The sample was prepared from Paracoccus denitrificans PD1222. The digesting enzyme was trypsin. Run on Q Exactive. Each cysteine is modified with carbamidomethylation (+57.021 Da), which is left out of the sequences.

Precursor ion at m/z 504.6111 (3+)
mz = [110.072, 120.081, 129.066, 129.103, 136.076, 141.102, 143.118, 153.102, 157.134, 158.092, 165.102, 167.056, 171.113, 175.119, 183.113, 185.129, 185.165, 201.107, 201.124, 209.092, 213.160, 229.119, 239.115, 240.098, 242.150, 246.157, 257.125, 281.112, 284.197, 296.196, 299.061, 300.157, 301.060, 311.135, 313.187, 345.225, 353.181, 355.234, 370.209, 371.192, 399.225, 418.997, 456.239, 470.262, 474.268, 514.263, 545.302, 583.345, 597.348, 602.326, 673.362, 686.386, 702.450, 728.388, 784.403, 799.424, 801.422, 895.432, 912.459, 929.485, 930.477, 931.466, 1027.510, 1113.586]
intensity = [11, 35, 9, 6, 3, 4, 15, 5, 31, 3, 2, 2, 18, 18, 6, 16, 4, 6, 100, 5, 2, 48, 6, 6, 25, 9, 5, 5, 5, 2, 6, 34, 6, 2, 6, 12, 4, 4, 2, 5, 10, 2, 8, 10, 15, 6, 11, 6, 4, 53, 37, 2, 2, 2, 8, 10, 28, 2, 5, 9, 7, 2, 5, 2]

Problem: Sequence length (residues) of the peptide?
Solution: 15 amino acid residues.

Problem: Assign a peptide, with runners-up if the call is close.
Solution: {"DLAVALQQAGAEVAR": "near certain, 99%"}

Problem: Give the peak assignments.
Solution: y1 (175.119); y2 (246.157); y3 (345.225); y4 (474.268); y5 (545.302); y6 (602.326); y7 (673.362); y8 (801.422); y9 (929.485); b2 (229.119); b3 (300.157); b4 (399.225); b5 (470.262); b6 (583.345); y1-NH3 (158.092); y8-NH3 (784.403); y9-NH3 (912.459); y9-H2O²⁺ (456.239); a2 (201.124); int. AG (129.066); int. AV-CO (143.118); int. AV (171.113); int. LQ (242.150); int. QQ (257.125); int. LAV (284.197); int. ALQ (313.187); int. LAVA (355.234); int. LQQ (370.209)
Looks chimeric with: ALADLPMAMTAHIR/3 at m/z 504.27, with b2 (185.129); b4 (371.192); y5 (597.348); y6 (728.388); y7 (799.424)